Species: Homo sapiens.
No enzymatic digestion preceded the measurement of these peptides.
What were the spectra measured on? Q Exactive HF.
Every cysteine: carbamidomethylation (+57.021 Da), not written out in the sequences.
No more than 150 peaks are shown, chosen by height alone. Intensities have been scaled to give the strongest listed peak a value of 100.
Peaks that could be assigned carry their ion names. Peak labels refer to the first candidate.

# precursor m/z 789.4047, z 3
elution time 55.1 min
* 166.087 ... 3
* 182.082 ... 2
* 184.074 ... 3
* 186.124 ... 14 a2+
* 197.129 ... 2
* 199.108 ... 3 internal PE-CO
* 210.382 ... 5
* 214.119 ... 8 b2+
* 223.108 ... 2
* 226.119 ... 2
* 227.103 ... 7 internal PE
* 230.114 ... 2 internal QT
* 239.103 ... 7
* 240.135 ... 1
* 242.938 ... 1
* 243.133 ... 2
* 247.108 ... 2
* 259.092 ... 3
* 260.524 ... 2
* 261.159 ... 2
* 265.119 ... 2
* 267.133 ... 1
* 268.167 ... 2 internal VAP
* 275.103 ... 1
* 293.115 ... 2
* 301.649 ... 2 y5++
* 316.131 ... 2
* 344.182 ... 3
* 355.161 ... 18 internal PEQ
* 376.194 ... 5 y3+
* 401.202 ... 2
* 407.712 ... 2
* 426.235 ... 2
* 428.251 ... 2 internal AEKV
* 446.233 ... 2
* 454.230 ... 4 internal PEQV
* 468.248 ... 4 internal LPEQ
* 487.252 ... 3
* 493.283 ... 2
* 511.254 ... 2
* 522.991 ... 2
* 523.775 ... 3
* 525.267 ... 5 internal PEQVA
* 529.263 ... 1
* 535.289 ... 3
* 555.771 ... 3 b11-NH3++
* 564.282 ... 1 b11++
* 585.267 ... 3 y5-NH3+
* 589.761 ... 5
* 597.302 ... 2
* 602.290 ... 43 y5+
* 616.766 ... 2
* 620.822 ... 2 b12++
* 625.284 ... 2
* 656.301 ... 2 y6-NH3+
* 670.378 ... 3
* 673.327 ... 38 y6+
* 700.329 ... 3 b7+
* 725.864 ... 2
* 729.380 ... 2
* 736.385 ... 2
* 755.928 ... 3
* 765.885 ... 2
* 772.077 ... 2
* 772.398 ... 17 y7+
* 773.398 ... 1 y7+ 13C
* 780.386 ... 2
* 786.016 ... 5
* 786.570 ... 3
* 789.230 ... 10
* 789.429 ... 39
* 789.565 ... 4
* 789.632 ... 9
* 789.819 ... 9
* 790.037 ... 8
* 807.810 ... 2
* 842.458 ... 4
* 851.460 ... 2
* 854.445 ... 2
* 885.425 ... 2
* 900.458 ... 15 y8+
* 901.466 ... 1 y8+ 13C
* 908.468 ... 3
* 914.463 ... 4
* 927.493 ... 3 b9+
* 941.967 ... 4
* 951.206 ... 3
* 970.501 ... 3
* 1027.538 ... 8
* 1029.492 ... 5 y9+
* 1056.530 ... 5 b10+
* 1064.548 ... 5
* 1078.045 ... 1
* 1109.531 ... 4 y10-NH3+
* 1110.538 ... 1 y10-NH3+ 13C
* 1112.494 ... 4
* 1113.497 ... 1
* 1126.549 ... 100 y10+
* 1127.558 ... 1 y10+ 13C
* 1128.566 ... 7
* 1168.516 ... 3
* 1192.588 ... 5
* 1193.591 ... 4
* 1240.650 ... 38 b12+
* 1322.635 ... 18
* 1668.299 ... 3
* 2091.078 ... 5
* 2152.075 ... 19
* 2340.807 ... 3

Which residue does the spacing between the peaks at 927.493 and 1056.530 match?
Measured gap 129.037 versus residue mass 129.043: a match to glutamate (E).

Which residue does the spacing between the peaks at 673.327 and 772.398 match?
The residue mass of valine (V) is 99.068, which matches the gap of 99.071.

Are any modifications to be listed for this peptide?
No.

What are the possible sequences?
NVGQTAEKVEALPEQVAPESRN
Confidence: confident